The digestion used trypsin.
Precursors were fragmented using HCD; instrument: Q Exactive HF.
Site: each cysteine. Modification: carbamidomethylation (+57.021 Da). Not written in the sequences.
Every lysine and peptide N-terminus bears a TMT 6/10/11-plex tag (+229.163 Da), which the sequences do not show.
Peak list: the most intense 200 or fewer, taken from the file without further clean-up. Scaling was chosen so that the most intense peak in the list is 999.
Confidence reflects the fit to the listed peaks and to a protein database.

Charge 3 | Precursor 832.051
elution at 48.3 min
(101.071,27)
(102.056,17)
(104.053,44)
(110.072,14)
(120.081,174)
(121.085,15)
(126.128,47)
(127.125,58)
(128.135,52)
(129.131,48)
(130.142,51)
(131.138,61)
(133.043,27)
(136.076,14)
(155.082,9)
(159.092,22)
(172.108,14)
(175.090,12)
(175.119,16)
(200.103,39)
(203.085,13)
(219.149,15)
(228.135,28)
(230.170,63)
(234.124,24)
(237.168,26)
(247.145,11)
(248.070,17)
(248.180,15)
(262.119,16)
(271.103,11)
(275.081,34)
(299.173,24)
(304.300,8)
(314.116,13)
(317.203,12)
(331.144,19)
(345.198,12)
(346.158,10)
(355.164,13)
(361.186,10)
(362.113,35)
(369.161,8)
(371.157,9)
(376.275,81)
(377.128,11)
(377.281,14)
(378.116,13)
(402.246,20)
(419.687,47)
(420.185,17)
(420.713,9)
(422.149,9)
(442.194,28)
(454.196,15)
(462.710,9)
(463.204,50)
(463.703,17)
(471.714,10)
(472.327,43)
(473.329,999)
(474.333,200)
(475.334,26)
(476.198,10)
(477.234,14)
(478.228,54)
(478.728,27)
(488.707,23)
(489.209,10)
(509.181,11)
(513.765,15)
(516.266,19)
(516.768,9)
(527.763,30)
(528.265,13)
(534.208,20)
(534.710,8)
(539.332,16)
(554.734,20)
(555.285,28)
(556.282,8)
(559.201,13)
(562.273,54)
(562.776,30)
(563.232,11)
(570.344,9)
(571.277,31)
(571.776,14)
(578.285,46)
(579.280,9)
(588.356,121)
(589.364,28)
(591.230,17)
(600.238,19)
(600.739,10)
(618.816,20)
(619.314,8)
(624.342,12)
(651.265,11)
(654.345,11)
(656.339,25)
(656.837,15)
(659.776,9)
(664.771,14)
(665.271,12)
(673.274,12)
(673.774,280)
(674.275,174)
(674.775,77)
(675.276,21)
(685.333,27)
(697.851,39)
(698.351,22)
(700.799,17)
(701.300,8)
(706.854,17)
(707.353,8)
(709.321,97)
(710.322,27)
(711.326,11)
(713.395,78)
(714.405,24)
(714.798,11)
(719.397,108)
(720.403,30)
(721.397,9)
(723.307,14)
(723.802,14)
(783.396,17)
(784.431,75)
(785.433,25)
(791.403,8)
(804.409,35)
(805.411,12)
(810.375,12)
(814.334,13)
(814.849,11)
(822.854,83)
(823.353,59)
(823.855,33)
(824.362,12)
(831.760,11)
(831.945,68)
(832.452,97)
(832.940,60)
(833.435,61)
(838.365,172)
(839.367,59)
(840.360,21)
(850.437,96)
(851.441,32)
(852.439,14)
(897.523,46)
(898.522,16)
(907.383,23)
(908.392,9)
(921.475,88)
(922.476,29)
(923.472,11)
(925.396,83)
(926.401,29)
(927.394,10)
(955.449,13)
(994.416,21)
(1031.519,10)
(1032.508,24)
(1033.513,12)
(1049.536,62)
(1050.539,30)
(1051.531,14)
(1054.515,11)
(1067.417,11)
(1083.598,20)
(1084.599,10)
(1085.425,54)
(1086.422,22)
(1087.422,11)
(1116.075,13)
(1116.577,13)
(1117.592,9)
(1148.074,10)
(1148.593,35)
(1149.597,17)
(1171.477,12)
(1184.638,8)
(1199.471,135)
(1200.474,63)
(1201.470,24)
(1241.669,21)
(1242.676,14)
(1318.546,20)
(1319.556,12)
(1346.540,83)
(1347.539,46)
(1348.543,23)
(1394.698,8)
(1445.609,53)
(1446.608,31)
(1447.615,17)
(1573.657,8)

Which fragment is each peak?
101.071 immonium Q, 102.056 immonium E, 104.053 immonium M, 120.081 immonium F, 121.085 immonium F isotope, 126.128 tag reporter, 127.125 tag reporter, 128.135 tag reporter, 129.131 tag reporter, 130.142 tag reporter, 131.138 tag reporter, 133.043 immonium C(cam), 172.108 internal QA-CO, 175.090 internal AM-CO, 200.103 internal QA, 203.085 internal AM, 219.149 internal FV-CO, 228.135 internal VQ, 230.170 whole tag, 234.124 internal NF-CO, 237.168 y2++, 247.145 internal FV, 248.070 internal SC, 262.119 internal NF, 275.081 internal CN, 299.173 internal VQA, 317.203 b1+, 331.144 internal QAM, 361.186 internal NFV, 362.113 internal SCN, 376.275 y1+, 377.281 y1+ isotope, 378.116 internal MMD, 422.149 internal CNF, 473.329 y2+, 474.333 y2+ isotope, 475.334 y2+ 2nd isotope, 477.234 b2+, 509.181 internal SCNF, 516.266 y7-H2O++, 516.768 y7-H2O++ isotope, 570.344 y3-H2O+, 578.285 b3+, 588.356 y3+, 589.364 y3+ isotope, 709.321 b4+, 710.322 b4+ isotope, 711.326 b4+ 2nd isotope, 719.397 y4+, 720.403 y4+ isotope, 810.375 a5+, 838.365 b5+, 839.367 b5+ isotope, 850.437 y5+, 851.441 y5+ isotope, 852.439 y5+ 2nd isotope, 907.383 b6-H2O+, 908.392 b6-H2O+ isotope, 921.475 y6+, 922.476 y6+ isotope, 923.472 y6+ 2nd isotope, 925.396 b6+, 926.401 b6+ isotope, 1031.519 y7-H2O+, 1032.508 y7-NH3+, 1033.513 y7-NH3+ isotope, 1049.536 y7+, 1050.539 y7+ isotope, 1067.417 b7-H2O+, 1085.425 b7+, 1086.422 b7+ isotope, 1087.422 b7+ 2nd isotope, 1148.593 y8+, 1149.597 y8+ isotope, 1171.477 a8+, 1199.471 b8+, 1200.474 b8+ isotope, 1201.470 b8+ 2nd isotope, 1318.546 a9+, 1319.556 a9+ isotope, 1346.540 b9+, 1347.539 b9+ isotope, 1348.543 b9+ 2nd isotope, 1445.609 b10+, 1446.608 b10+ isotope, 1447.615 b10+ 2nd isotope, 1573.657 b11+

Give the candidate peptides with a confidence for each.
SCTMESCNFVQAMMDPK
Chance of being right: 99%
Other candidates: -

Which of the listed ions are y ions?
y1, y2, y3, y4, y5, y6, y7 and y8.

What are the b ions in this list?
b1, b2, b3, b4, b5, b6, b7, b8, b9, b10 and b11.